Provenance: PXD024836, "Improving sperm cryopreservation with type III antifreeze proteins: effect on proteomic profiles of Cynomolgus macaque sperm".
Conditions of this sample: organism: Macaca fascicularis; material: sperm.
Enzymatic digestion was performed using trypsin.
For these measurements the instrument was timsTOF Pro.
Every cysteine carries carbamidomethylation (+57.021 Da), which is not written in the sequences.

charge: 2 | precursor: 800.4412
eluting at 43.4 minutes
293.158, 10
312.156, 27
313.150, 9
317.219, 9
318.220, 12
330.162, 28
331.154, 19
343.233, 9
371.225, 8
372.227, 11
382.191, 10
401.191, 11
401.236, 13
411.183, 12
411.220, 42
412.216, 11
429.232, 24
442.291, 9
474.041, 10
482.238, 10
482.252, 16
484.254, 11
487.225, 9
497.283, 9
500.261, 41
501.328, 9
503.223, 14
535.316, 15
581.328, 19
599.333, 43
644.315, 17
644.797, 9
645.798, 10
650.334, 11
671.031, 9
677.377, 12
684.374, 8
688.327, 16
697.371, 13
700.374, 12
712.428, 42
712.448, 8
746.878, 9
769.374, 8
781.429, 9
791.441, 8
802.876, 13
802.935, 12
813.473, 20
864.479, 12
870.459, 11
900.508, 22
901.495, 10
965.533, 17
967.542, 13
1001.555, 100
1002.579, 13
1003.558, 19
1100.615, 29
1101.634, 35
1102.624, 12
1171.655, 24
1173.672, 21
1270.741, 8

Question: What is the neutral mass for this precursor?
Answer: Evaluating 2 × (m/z − 1.00728) gives 1598.868 Da.

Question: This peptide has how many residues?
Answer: Residues: 16.

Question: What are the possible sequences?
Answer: EVTVAVTSTPNAILGK
Match confidence: confident

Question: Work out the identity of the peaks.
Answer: y3+ = 317.219, y5+ = 501.328, y7+ = 712.428, y8+ = 813.473, y9+ = 900.508, y10+ = 1001.555, y11+ = 1100.615, y12+ = 1171.655, y13+ = 1270.741, b3+ = 330.162, b4+ = 429.232, b5+ = 500.261, b6+ = 599.333, b7+ = 700.374, y14-H2O++ = 677.377, b3-H2O+ = 312.156, b4-H2O+ = 411.220, b5-H2O+ = 482.252, b6-H2O+ = 581.328, b9-H2O+ = 870.459, a4+ = 401.236, parent-H2O++ = 791.441, internal TPN = 313.150, internal VTVA = 371.225

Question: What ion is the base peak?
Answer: For m/z 1001.555, the assignment is y10+: the last 10 residues (TSTPNAILGK), charge 1+.

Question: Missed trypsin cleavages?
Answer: It has none.